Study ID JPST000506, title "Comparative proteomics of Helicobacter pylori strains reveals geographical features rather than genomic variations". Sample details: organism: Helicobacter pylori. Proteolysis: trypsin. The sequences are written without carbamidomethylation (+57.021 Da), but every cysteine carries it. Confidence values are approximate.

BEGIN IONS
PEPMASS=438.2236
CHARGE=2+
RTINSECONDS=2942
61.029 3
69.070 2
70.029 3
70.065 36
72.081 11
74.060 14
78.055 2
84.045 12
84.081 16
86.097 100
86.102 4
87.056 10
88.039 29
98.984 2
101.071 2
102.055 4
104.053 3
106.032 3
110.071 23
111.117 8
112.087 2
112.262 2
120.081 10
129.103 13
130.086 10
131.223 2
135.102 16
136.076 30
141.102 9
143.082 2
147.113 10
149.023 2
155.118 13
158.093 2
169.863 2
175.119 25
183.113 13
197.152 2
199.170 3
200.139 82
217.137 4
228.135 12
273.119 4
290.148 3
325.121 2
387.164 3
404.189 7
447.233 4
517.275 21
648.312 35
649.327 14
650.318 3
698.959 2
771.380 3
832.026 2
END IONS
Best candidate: NIMLNDR [near certain, 98%]
Modifications: none; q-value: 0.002; Taxon: Helicobacter pylori; Order taken from the database: N1-I2
Fragment annotation: 86.097 = imm(L/I), 87.056 = a1, 88.039 = imm(D), 104.053 = imm(M), 112.087 = imm(R-NH3), 158.093 = y1-NH3, 175.119 = y1, 200.139 = a2, 228.135 = b2, 273.119 = y2-NH3, 290.148 = y2, 387.164 = y3-NH3, 404.189 = y3, 517.275 = y4, 648.312 = y5